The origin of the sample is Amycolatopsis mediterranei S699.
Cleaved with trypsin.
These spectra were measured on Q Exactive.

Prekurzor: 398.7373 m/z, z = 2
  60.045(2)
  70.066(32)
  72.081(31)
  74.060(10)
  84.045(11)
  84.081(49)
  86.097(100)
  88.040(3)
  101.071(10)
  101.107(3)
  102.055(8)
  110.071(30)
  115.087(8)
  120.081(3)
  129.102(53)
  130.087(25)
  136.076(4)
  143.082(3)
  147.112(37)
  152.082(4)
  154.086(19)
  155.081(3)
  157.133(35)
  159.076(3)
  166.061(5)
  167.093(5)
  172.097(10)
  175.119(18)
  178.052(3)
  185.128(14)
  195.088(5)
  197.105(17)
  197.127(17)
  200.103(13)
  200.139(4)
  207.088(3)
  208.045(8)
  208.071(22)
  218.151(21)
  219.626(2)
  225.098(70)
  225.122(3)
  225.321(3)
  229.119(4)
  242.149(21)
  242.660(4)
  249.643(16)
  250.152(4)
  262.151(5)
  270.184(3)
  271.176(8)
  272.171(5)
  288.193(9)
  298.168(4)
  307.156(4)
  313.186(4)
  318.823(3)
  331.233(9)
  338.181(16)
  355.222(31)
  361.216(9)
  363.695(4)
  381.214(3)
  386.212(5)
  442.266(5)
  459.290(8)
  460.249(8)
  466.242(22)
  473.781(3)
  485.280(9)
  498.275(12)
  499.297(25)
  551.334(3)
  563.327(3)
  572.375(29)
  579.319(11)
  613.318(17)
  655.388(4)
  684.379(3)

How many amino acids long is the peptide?
Number of residues: 7.

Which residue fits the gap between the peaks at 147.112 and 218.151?
Gap of 71.039 observed, consistent with residue mass 71.037 for alanine (A).

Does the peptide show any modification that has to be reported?
No, none.

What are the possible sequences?
SHLQLAK
Confidence: high, 99%

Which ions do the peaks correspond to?
86.10  L/I immonium
225.10  b2
129.10  y1-H2O
84.08  K-NH3 immonium
147.11  y1
157.13  int(LA-CO)
355.22  y6²⁺
110.07  H immonium
572.38  y5
130.09  y1-NH3
466.24  b4
218.15  y2
242.15  int(LQ)
197.11  a2
338.18  b3
185.13  int(LA)
84.05  Q-NH3 immonium
579.32  b5
101.07  Q immonium
331.23  y3
459.29  y4
442.27  y4-NH3
200.14  y2-H2O
313.19  int(QLA)
207.09  b2-H2O
101.11  K immonium
60.05  a1

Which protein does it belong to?
Glutamate dehydrogenase (RAM_35035, A0A9R0UC81), residues 76 to 82.

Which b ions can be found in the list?
b2, b3, b4 and b5.

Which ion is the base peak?
The m/z 86.097 peak is L/I immonium, meaning the immonium ion of leucine or isoleucine.

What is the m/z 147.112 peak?
m/z 147.112: y1, the last residue (K), charge 1+.